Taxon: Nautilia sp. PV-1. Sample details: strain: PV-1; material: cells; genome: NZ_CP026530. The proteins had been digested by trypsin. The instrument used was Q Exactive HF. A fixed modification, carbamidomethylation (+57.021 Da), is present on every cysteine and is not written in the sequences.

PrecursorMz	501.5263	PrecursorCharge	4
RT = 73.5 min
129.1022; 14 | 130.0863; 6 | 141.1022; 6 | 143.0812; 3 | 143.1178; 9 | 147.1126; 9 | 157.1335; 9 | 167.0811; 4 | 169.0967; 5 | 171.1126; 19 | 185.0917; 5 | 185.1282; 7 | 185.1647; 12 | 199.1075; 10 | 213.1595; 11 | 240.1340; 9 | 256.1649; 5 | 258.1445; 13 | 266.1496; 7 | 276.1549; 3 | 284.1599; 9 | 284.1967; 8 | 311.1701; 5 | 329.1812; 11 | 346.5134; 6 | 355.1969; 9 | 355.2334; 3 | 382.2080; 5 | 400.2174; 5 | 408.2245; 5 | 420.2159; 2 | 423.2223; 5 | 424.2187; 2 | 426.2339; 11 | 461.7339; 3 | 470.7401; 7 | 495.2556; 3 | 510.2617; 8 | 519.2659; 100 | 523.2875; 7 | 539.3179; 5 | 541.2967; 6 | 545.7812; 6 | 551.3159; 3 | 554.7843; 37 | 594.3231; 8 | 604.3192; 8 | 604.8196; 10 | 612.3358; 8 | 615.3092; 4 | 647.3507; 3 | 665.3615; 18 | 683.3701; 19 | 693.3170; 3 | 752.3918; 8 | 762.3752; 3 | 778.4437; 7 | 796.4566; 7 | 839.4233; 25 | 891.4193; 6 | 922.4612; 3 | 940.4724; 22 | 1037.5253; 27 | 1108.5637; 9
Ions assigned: y1-H2O+ = 129.1022 | y1-NH3+ = 130.0863 | internal AA = 143.0812 | internal VA-CO = 143.1178 | y1+ = 147.1126 | internal AI-CO = 157.1335 | internal PS-H2O = 167.0811 | b3-H2O++ = 169.0967 | internal VA = 171.1126 | internal PS = 185.0917 | internal AI = 185.1282 | internal IV-CO = 185.1647 | internal PT = 199.1075 | internal IV = 213.1595 | b2-H2O+ = 240.1340 | internal AAI = 256.1649 | b2+ = 258.1445 | internal PSV-H2O = 266.1496 | y2+ = 276.1549 | internal PSV = 284.1599 | internal AIV = 284.1967 | internal SVAA = 329.1812 | y9+++ = 346.5134 | b3+ = 355.1969 | internal VAAI = 355.2334 | y7++ = 420.2159 | y3+ = 423.2223 | b4-H2O+ = 424.2187 | internal PSVAA = 426.2339 | y8-H2O++ = 461.7339 | y8++ = 470.7401 | y9-H2O++ = 510.2617 | y9++ = 519.2659 | b5-H2O+ = 523.2875 | internal PSVAAI = 539.3179 | b5+ = 541.2967 | y10-H2O++ = 545.7812 | y4+ = 551.3159 | y10++ = 554.7843 | b6-H2O+ = 594.3231 | y11++ = 604.3192 | y11++ isotope = 604.8196 | b6+ = 612.3358 | internal PTSSNK = 615.3092 | y5-H2O+ = 647.3507 | y5+ = 665.3615 | b7+ = 683.3701 | y6+ = 752.3918 | b8-H2O+ = 778.4437 | b8+ = 796.4566 | y7+ = 839.4233 | y8-H2O+ = 922.4612 | y8+ = 940.4724 | y9+ = 1037.5253 | y10+ = 1108.5637
Interpretation: EKPSVAAIVAPTSSNKFEK
Posterior probability: 99%
Chemical formula: C89H147N23O29
Monoisotopic mass: 2002.0735 Da
Explained intensity: 94%
Backbone bonds with an ion: 16 of 18
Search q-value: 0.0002